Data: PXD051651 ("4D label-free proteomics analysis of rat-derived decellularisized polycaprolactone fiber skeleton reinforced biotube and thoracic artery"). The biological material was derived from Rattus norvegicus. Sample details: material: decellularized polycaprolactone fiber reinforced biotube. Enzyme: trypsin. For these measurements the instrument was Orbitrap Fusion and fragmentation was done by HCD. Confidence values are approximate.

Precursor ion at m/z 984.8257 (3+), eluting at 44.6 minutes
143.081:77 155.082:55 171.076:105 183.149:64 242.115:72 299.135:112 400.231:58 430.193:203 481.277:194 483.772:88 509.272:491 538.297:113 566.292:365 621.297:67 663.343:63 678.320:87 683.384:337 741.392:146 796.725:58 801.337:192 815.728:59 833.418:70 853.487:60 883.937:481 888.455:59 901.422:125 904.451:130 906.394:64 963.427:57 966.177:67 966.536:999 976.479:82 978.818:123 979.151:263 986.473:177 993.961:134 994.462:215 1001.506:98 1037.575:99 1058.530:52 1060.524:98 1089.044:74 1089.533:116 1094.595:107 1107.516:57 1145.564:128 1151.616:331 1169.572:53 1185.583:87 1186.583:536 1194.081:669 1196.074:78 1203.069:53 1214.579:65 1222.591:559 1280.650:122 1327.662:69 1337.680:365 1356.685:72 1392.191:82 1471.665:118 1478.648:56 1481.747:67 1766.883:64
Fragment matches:
m/z 400.231: y4
m/z 683.384: y7
m/z 853.487: y9
m/z 966.536: y10
m/z 483.772: y10 2+
m/z 1037.575: y11
m/z 1094.595: y12
m/z 1151.616: y13
m/z 1280.650: y14
m/z 1337.680: y15
m/z 1060.524: y23 2+
m/z 1145.564: y25 2+
m/z 1194.081: y26 2+
m/z 1222.591: y27 2+
m/z 1327.662: y29 2+
m/z 904.451: y30 3+
m/z 171.076: b2
m/z 242.115: b3
m/z 299.135: b4
m/z 509.272: b6
m/z 566.292: b7
m/z 663.343: b8
m/z 833.418: b10
m/z 901.422: b20 2+
m/z 993.961: b23 2+
m/z 143.081: a2
m/z 481.277: a6
m/z 538.297: a7
m/z 978.818: precursor-H2O 3+
m/z 979.151: precursor-NH3 3+
m/z 155.082: internal GP
m/z 430.193: internal DKGE
m/z 994.462: b23 2+ isotope
Best hit: GP(+15.99)AGPIGPP(+15.99)GP(+15.99)AGQP(+15.99)GDKGEGGAP(+15.99)GLP(+15.99)GIAGPR (0.35)